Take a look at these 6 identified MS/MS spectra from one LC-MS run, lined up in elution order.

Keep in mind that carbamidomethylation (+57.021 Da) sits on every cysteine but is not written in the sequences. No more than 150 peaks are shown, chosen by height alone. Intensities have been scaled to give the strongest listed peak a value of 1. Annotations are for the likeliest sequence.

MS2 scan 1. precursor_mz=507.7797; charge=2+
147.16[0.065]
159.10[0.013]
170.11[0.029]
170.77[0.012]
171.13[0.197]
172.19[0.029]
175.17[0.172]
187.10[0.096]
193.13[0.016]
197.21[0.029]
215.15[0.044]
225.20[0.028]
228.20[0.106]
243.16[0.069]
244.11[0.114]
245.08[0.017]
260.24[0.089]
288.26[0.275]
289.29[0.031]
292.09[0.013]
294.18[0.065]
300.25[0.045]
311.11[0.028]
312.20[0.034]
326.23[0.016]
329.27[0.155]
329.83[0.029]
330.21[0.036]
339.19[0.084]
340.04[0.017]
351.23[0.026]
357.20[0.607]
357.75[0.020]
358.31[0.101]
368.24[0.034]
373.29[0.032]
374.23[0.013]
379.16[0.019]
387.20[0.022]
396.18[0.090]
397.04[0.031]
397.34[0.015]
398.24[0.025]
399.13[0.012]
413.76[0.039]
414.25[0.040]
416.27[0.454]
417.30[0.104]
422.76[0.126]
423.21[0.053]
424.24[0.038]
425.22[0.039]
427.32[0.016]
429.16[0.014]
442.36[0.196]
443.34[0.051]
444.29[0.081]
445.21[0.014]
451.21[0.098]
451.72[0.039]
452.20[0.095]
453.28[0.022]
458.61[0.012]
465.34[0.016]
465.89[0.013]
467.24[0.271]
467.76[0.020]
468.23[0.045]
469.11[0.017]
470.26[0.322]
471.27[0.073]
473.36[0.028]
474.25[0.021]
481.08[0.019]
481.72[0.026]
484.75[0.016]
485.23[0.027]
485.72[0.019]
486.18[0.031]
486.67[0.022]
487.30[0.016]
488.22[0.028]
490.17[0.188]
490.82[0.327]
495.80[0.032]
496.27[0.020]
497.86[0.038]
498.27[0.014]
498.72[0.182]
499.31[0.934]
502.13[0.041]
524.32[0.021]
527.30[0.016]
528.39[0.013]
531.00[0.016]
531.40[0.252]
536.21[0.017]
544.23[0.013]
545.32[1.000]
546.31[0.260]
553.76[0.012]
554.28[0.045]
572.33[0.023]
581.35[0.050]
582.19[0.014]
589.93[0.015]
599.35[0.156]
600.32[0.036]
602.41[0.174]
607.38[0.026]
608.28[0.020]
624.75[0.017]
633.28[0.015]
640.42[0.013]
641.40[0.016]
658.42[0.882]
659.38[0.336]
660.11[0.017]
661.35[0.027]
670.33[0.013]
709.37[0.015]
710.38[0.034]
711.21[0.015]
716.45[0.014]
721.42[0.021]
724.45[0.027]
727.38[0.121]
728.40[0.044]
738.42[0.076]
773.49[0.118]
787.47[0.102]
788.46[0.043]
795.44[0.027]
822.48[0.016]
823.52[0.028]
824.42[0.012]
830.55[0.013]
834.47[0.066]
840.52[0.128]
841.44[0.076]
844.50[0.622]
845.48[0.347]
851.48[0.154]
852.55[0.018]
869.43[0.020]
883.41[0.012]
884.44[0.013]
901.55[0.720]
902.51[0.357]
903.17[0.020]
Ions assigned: 175.17 -> y1 | 288.26 -> y2 | 416.27 -> y3 | 545.32 -> y4 | 658.42 -> y5 | 787.47 -> y6 | 844.50 -> y7 | 422.76 -> y7^2+ | 901.55 -> y8 | 451.21 -> y8^2+ | 171.13 -> b2 | 228.20 -> b3 | 357.20 -> b4 | 470.26 -> b5 | 599.35 -> b6 | 727.38 -> b7 | 840.52 -> b8 | 339.19 -> b4-H2O | 581.35 -> b6-H2O | 710.38 -> b7-NH3 | 823.52 -> b8-NH3 | 498.72 -> precursor-H2O^2+ | 417.30 -> y3 isotope | 471.27 -> b5 isotope | 546.31 -> y4 isotope | 582.19 -> b6-H2O isotope | 600.32 -> b6 isotope | 659.38 -> y5 isotope | 711.21 -> b7-NH3 isotope | 728.40 -> b7 isotope | 788.46 -> y6 isotope | 824.42 -> b8-NH3 isotope | 841.44 -> b8 isotope | 845.48 -> y7 isotope | 902.51 -> y8 isotope
Best match: IGGELEQLR
How sure: 99%
Modifications: none
Elemental formula: C43H75N13O15
Calculated monoisotopic mass: 1013.5506 Da
Error: -5.6 ppm
Matched intensity: 58%
Species: Prymnesium parvum
Order not shown by the fragments: none

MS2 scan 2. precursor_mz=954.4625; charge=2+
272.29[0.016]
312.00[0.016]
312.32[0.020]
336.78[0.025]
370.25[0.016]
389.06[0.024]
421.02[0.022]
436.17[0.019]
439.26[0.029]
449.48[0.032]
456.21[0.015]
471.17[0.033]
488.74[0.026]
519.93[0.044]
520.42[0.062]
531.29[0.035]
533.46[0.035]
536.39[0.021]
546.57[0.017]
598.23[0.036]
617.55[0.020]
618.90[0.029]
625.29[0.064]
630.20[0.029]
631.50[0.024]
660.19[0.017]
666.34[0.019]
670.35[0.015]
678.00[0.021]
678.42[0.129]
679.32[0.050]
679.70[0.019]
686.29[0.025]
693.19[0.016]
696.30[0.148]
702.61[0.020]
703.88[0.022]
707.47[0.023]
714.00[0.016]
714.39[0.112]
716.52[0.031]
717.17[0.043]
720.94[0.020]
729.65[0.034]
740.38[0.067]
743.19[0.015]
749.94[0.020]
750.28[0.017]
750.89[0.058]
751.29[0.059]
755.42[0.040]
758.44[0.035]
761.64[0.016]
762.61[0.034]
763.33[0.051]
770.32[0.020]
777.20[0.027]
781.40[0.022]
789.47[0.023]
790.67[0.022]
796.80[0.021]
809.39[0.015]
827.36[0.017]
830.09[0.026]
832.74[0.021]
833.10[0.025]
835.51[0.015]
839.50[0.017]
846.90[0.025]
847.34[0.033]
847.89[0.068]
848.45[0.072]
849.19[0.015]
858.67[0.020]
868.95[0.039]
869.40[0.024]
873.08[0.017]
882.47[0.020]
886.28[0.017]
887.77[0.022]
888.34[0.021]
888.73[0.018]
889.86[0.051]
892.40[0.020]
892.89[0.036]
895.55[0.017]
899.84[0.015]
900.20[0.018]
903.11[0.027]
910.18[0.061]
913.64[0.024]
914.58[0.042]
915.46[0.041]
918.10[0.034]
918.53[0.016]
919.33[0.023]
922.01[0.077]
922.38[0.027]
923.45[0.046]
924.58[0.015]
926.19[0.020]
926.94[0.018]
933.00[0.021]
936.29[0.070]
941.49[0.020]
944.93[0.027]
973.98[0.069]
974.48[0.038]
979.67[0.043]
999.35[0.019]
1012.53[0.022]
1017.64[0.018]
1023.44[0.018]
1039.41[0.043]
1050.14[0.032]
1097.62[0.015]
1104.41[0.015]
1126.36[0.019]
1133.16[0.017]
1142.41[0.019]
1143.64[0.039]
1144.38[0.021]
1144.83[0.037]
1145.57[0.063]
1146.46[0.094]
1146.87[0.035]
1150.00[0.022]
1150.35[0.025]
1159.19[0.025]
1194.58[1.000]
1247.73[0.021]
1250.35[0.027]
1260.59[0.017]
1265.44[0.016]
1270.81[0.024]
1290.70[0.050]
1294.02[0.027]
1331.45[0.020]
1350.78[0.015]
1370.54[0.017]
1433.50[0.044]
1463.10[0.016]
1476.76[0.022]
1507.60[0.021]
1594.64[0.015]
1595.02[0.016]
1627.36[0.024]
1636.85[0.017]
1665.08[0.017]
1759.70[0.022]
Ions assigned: 869.40 -> y9 | 1194.58 -> y12 | 714.39 -> b9 | 1039.41 -> b12 | 439.26 -> y5-H2O | 755.42 -> y8-NH3 | 696.30 -> b9-H2O | 686.29 -> a9
Best match: AATSSGPAAPPMPEVSGGAPR
How sure: 90%
Modifications: none
Elemental formula: C80H130N24O28S
Calculated monoisotopic mass: 1906.9207 Da
Error: -5.4 ppm
Matched intensity: 26%
Species: Prymnesium parvum
Order not shown by the fragments: A1-A9, P10-M12, P13-R21

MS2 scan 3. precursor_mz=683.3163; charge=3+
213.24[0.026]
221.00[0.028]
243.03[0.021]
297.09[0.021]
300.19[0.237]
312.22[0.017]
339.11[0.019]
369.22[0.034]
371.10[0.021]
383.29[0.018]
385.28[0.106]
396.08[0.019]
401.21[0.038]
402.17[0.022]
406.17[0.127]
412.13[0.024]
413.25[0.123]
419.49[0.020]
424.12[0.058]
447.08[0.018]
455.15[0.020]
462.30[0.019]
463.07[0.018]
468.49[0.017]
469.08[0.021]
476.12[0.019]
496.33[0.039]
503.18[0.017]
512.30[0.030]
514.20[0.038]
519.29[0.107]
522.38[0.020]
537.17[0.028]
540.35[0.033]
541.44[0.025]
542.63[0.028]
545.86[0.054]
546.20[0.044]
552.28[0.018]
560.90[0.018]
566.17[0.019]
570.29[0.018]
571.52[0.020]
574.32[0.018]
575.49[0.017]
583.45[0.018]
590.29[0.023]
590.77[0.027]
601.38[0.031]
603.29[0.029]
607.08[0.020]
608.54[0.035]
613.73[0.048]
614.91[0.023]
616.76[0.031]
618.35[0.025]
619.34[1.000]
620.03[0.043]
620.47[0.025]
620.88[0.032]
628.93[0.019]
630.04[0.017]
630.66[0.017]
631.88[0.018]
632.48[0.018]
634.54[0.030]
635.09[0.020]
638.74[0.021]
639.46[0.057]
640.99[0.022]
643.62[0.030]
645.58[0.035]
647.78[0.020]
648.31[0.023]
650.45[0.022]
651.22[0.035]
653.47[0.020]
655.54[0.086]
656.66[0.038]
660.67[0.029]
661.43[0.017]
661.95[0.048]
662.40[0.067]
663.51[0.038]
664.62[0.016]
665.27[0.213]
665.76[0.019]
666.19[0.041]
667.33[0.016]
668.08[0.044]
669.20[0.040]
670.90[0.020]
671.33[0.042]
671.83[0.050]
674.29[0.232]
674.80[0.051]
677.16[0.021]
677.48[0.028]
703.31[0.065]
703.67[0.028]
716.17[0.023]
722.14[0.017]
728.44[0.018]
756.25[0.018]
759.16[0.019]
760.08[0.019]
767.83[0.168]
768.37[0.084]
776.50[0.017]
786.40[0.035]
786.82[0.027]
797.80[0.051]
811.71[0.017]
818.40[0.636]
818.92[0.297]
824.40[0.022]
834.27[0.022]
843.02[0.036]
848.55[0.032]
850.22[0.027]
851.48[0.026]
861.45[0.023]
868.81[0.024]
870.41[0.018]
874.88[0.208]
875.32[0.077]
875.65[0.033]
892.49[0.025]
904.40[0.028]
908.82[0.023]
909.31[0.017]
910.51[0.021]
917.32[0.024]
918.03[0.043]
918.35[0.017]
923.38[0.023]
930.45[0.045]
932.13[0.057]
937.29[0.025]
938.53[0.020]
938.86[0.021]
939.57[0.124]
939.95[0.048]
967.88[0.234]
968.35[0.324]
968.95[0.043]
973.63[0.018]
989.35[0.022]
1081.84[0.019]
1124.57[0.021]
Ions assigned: 662.40 -> y5 | 767.83 -> y12^2+ | 818.40 -> y13^2+ | 874.88 -> y14^2+ | 939.57 -> y15^2+ | 968.35 -> y16^2+ | 300.19 -> b3 | 413.25 -> b4 | 904.40 -> b8 | 385.28 -> a4 | 663.51 -> y5 isotope
Best match: IGEITENM(+15.99)FYTAPM(+15.99)KDR
How sure: 99%
Modifications: oxidation on M8 and oxidation on M14
Elemental formula: C88H138N22O30S2
Calculated monoisotopic mass: 2046.9391 Da
Error: -5.9 ppm
Matched intensity: 26%
Species: Prymnesium parvum
Order not shown by the fragments: E6-M8, F9-A12, P13-R17

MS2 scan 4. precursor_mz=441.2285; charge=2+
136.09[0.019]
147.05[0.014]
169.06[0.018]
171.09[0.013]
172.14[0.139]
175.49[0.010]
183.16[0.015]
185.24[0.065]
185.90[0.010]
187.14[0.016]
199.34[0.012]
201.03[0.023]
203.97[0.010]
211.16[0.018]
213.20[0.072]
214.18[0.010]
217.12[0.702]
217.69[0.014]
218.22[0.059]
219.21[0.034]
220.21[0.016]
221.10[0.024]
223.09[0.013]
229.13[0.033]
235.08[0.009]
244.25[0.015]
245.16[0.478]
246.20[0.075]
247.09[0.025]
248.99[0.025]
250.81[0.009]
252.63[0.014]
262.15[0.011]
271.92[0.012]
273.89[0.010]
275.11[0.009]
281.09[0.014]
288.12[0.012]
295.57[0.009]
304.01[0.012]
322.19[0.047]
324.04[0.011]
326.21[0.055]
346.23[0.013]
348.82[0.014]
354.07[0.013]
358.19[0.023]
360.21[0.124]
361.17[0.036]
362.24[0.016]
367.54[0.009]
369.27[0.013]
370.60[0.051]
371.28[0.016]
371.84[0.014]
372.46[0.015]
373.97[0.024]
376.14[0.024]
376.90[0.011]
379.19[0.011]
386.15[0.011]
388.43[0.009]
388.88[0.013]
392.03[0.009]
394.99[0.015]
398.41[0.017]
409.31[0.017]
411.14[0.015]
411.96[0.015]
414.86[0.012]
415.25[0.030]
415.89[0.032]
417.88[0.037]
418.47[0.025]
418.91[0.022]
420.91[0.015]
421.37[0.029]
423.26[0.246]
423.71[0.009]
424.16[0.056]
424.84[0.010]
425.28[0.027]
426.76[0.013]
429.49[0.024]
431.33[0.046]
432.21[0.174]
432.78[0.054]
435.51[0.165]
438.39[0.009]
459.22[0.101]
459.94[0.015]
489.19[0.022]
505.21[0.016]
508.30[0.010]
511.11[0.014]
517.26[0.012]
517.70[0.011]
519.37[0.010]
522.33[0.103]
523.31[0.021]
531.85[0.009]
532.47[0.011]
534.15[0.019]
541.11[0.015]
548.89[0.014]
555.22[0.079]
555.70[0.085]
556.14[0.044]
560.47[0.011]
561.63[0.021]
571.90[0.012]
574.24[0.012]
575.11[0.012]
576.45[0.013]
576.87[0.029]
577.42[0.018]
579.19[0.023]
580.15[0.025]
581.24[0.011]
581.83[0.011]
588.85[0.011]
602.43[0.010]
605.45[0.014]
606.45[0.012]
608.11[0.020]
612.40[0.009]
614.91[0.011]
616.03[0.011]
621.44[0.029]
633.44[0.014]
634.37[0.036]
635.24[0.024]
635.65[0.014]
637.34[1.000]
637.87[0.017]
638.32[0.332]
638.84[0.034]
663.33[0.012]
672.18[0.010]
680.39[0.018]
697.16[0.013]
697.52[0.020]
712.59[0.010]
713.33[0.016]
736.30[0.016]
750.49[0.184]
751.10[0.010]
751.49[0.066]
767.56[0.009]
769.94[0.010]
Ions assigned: 322.19 -> y2 | 423.26 -> y3 | 522.33 -> y4 | 637.34 -> y5 | 750.49 -> y6 | 245.16 -> b2 | 360.21 -> b3 | 459.22 -> b4 | 217.12 -> a2 | 432.21 -> precursor-H2O^2+ | 361.17 -> b3 isotope | 523.31 -> y4 isotope
Best match: MLDVTFR
How sure: 90%
Modifications: none
Elemental formula: C39H64N10O11S
Calculated monoisotopic mass: 880.4477 Da
Error: -5.9 ppm
Matched intensity: 49%
Species: Prymnesium parvum
Order not shown by the fragments: F6-R7

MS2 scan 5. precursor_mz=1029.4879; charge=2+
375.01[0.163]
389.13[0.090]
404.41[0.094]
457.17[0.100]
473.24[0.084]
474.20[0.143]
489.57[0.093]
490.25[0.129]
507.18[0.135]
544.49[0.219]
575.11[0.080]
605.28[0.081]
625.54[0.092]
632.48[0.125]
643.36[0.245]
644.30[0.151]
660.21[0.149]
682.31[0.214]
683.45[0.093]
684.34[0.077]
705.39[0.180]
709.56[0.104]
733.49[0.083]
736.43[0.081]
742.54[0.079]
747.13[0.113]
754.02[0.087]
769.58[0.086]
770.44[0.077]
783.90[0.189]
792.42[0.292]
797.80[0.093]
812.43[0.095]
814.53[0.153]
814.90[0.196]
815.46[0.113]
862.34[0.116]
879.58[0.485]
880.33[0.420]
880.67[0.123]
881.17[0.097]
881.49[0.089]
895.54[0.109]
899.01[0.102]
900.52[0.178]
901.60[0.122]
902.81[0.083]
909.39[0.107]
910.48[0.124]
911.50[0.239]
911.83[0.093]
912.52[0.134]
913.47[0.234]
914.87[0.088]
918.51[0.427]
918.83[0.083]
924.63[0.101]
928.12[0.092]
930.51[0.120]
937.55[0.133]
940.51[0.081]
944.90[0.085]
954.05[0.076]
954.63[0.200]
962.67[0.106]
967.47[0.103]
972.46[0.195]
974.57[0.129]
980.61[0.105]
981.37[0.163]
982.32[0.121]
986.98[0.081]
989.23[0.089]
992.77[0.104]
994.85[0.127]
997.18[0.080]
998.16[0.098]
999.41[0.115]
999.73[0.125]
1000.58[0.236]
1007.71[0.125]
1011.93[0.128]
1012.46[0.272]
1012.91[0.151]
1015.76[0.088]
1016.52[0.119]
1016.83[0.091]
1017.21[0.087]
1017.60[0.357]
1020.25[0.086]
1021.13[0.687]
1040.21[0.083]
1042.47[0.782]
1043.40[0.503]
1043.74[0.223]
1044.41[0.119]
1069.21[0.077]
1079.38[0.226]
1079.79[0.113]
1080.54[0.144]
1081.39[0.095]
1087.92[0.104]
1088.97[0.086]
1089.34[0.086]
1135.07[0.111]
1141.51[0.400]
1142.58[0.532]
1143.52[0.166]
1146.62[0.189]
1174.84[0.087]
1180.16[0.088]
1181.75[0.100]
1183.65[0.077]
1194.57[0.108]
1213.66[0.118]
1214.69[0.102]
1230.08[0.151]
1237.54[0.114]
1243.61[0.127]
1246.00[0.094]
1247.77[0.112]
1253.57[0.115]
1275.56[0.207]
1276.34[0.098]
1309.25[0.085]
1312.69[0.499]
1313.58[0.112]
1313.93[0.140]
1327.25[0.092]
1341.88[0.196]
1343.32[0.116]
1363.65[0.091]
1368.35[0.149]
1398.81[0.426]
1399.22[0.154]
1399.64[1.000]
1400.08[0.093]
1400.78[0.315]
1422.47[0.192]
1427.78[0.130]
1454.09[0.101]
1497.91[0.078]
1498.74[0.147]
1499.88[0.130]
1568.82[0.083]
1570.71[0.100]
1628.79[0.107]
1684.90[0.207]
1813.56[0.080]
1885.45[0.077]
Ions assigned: 705.39 -> y6 | 792.42 -> y7 | 879.58 -> y8 | 1042.47 -> y9 | 1141.51 -> y10 | 1398.81 -> y13 | 1497.91 -> y14 | 1568.82 -> y15 | 490.25 -> b4 | 660.21 -> b6 | 1016.52 -> b10 | 473.24 -> b4-NH3 | 643.36 -> b6-NH3 | 900.52 -> b9-NH3 | 632.48 -> a6 | 901.60 -> b9-NH3 isotope | 1043.40 -> y9 isotope
Best match: QFVDAVSGLVYSSTDNEAR
How sure: 99%
Modifications: none
Elemental formula: C88H136N24O33
Calculated monoisotopic mass: 2056.9702 Da
Error: -4.3 ppm
Matched intensity: 18%
Species: Prymnesium parvum
Order not shown by the fragments: Q1-D4, S7-L9, T14-R19

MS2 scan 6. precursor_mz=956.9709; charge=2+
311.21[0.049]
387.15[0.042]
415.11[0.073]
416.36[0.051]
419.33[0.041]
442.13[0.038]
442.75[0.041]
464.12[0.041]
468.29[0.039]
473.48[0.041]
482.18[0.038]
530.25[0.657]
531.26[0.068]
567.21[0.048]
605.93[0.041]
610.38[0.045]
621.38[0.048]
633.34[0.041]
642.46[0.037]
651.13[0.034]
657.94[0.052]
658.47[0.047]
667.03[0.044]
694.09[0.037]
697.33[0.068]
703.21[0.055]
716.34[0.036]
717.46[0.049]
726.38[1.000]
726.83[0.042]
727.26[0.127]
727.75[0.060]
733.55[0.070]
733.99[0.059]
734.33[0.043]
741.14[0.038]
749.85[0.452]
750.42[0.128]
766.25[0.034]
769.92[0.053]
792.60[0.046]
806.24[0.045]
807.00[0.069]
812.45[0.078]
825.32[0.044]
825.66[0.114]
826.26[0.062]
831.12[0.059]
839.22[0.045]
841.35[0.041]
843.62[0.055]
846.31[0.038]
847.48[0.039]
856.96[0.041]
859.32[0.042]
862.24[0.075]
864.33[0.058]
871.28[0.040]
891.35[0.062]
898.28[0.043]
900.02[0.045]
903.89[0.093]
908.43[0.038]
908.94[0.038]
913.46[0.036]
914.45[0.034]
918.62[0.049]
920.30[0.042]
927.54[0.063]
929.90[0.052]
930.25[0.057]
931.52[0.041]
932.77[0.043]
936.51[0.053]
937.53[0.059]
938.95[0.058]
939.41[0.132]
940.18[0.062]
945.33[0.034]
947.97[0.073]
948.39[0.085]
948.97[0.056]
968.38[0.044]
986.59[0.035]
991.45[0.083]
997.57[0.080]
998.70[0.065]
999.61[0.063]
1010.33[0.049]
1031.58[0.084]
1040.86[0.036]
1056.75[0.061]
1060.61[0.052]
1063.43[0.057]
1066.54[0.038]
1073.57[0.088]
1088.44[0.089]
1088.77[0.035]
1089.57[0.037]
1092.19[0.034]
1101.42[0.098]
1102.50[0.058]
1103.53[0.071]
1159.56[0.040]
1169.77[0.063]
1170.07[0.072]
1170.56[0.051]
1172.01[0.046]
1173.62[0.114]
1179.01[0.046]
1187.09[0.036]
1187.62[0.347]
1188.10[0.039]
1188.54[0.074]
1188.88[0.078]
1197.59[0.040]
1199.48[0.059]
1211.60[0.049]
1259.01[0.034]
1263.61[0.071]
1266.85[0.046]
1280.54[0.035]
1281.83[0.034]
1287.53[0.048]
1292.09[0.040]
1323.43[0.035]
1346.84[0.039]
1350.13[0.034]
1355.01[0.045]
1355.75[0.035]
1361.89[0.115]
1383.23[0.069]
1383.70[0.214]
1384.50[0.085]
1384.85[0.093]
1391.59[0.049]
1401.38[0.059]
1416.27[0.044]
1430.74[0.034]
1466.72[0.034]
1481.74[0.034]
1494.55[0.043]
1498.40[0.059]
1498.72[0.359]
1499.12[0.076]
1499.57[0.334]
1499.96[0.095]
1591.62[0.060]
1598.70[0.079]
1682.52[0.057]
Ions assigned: 530.25 -> y4 | 726.38 -> y6 | 1101.42 -> y9 | 1287.53 -> y11 | 1498.72 -> y13 | 749.85 -> y13^2+ | 812.45 -> b8 | 1088.44 -> b10 | 1187.62 -> b11 | 1383.70 -> b13 | 936.51 -> y8-H2O | 1481.74 -> y13-NH3 | 531.26 -> y4 isotope | 1102.50 -> y9 isotope | 1384.50 -> b13 isotope
Best match: VMALPNGEFEVPVPEER
How sure: 99%
Modifications: none
Elemental formula: C85H133N21O27S
Calculated monoisotopic mass: 1911.9400 Da
Error: -6.7 ppm
Matched intensity: 32%
Species: Prymnesium parvum
Order not shown by the fragments: V1-L4, P5-N6, G7-E8, F9-E10, P12-V13, P14-R17

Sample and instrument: The sample analysed here came from Prymnesium parvum. Recorded for this sample: strain: 12B1; material: lyophilized cell pellet; extract: tryptic peptides (urea/SDS lysate). The proteins had been digested by trypsin. The instrument in this experiment was Orbitrap Fusion; ions were fragmented by CID. Fragment masses are of low resolution, good to about 0.5 m/z.